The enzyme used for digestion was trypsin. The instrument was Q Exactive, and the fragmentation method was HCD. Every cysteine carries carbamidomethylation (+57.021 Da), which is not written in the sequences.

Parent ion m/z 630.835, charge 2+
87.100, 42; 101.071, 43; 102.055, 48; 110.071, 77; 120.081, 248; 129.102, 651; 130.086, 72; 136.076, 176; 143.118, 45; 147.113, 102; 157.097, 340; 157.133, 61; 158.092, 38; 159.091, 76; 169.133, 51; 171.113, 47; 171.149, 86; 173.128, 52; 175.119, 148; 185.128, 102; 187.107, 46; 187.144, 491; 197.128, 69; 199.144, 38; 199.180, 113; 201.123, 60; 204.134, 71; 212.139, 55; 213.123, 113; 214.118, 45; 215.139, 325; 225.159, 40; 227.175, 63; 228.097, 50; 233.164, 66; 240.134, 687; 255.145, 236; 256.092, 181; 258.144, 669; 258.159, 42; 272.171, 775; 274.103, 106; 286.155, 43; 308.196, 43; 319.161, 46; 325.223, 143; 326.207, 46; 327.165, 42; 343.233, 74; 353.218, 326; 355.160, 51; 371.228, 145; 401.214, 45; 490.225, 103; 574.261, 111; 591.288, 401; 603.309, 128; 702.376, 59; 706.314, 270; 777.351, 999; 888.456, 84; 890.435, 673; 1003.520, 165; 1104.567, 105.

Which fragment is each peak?
y1 +R at 175.119, y2 +P at 272.171, y3 +E at 401.214, y4 +W(+3.99) at 591.288, y5 +D at 706.314, y6 +A at 777.351, y7 +I at 890.435, y8 +L at 1003.520, y9 +T at 1104.567, b2 +GV at 157.097, b3 +T at 258.144, b4 +L at 371.228, y1-NH3 at 158.092, y2-NH3 at 255.145, y4-NH3 at 574.261, b3-H2O at 240.134, b4-H2O at 353.218, a2 at 129.102, a4 at 343.233, internal-IA-CO at 157.133, internal-VT-CO at 173.128, internal-IA at 185.128, internal-TL-CO at 187.144, internal-TL-H2O at 197.128, internal-LI-CO at 199.180, internal-VT at 201.123, internal-TL at 215.139, internal-LI at 227.175, immonium E at 102.055, immonium W at 159.091

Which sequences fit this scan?
GVTLIADW(+3.99)EPR
Conf.: 90%